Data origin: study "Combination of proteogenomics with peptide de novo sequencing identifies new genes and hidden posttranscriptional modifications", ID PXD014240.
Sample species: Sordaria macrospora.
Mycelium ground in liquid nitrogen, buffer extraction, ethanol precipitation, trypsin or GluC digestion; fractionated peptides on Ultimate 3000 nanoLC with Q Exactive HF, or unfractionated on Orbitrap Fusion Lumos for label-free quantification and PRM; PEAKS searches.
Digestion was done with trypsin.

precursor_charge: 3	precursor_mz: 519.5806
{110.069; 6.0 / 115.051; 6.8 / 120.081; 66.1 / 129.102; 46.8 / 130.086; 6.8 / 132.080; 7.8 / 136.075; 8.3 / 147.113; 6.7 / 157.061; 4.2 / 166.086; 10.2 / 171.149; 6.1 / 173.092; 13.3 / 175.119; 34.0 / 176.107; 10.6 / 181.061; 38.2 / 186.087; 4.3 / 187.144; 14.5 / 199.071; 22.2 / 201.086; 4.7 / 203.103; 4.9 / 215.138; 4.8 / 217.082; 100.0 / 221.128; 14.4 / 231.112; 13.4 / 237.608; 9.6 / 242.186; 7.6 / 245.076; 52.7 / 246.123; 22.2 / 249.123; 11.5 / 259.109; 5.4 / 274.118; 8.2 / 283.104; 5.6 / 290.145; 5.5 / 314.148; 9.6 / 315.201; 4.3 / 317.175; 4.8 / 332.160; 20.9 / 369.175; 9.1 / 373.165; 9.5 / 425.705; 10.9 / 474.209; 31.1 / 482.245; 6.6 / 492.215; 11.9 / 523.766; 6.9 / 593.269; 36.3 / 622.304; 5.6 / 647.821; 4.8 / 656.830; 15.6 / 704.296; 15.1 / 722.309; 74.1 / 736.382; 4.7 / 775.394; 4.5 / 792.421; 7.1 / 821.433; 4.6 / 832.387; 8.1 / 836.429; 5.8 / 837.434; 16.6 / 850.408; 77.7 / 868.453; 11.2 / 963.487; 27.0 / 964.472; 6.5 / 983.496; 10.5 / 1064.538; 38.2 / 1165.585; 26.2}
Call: DEFTTLKETW(ox)DR - 90%
Modifications: oxidation on W10; Theoretical neutral mass: 1555.7155 Da; Matched intensity: 66%; Backbone bonds with an ion: 10 of 11; Species: Sordaria macrospora; Precursor neutral mass: 1555.720 Da; Residues whose order the peaks leave open: D1-E2
Explained peaks:
175.119  y1 +R
290.145  y2 +D
492.215  y3 +W(ox)
593.269  y4 +T
722.309  y5 +E
850.408  y6 +K
425.705  y6²⁺
963.487  y7 +L
482.245  y7²⁺
1064.538  y8 +T
1165.585  y9 +T
656.830  y10²⁺ +F
245.076  b2 +DE
964.472  b8
474.209  y3-H2O
237.608  y3-H2O²⁺
704.296  y5-H2O
832.387  y6-H2O
523.766  y8-H2O²⁺
647.821  y10-H2O²⁺
217.082  a2
187.144  internal TL-CO
203.103  internal TT
215.138  internal TL
221.128  internal FT-CO
231.112  internal FT-H2O
242.186  internal LK
249.123  internal FT
120.081  Imm-F